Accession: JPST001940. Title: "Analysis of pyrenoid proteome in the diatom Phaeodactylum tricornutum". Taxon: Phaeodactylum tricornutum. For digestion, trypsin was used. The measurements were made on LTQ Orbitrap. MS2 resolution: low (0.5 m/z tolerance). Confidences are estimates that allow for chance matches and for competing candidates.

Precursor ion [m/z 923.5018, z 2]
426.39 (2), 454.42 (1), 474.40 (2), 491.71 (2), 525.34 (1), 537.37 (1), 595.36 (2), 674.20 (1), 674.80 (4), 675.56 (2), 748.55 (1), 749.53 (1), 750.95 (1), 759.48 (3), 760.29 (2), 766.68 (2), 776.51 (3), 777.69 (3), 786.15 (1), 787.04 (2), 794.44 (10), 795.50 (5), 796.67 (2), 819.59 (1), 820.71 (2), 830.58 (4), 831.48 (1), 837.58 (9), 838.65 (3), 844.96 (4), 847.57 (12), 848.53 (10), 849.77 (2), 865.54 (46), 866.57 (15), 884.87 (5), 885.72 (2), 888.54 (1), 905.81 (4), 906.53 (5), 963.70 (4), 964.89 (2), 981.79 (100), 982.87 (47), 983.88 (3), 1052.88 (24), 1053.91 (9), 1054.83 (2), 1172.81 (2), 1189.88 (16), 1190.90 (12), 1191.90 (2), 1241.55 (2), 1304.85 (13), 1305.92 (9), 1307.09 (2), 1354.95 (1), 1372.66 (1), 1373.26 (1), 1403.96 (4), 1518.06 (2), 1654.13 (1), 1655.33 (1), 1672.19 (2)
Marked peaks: 674.80 = y5; 884.87 = y7; 981.79 = y8; 1052.88 = y9; 1189.88 = y10; 1304.85 = y11; 1403.96 = y12; 1518.06 = y13; 759.48 = y13++; 844.96 = y15++; 794.44 = b8; 865.54 = b9; 963.70 = y8-H2O; 776.51 = b8-H2O; 777.69 = b8-NH3; 847.57 = b9-H2O; 837.58 = a9; 795.50 = b8 isotope; 866.57 = b9 isotope; 885.72 = y7 isotope; 982.87 = y8 isotope; 1053.91 = y9 isotope; 1190.90 = y10 isotope; 1305.92 = y11 isotope
Possible peptides:
1. ASVANVDHAPPLSIWLR, probability 0.99
Modifications: none; Formula: C84H132N24O23; Theoretical neutral mass: 1844.9897 Da; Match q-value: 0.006